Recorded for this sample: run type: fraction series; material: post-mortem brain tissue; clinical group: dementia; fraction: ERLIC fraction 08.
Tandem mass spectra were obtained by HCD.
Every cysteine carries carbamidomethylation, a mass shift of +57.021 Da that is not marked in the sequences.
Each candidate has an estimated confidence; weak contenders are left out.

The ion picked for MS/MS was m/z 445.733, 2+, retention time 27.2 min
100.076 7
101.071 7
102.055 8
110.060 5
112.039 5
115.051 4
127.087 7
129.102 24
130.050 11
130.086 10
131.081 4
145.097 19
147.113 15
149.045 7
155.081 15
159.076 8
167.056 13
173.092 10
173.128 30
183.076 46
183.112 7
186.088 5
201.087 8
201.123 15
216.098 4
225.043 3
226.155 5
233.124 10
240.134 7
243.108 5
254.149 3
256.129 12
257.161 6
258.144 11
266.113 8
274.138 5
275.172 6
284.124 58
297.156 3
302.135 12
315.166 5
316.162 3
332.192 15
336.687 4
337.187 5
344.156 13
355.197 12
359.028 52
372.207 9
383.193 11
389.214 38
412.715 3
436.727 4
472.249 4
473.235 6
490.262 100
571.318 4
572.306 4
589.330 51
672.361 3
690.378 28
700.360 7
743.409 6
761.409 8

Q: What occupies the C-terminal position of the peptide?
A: K (lysine).

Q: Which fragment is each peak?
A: 147.113 (y(1)), 275.172 (y(2)), 332.192 (y(3)), 389.214 (y(4)), 490.262 (y(5)), 589.330 (y(6)), 690.378 (y(7)), 761.409 (y(8)), 130.050 (b(1)), 201.087 (b(2)), 302.135 (b(3)), 129.102 (y(1)-H2O), 130.086 (y(1)-NH3), 257.161 (y(2)-H2O), 258.144 (y(2)-NH3), 315.166 (y(3)-NH3), 472.249 (y(5)-H2O), 473.235 (y(5)-NH3), 571.318 (y(6)-H2O), 572.306 (y(6)-NH3), 672.361 (y(7)-H2O), 336.687 (y(7)-H2O++), 743.409 (y(8)-H2O), 372.207 (y(8)-H2O++), 183.076 (b(2)-H2O), 284.124 (b(3)-H2O), 383.193 (b(4)-H2O), 102.055 (a(1)), 173.092 (a(2)), 274.138 (a(3)), 436.727 (p-H2O++), 115.051 (internal GG), 131.081 (internal TG-CO), 159.076 (internal TG), 173.128 (internal TV-CO), 183.112 (internal TV-H2O), 186.088 (internal GQ), 201.123 (internal TV), 216.098 (internal TGG), 243.108 (internal GGQ), 344.156 (internal TGGQ), 101.071 (imm. Q)

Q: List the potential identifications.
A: (+42.01)-SATVTGGQK
Match probability: 0.99
Close rivals: none close

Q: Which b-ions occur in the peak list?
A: b1, b2 and b3.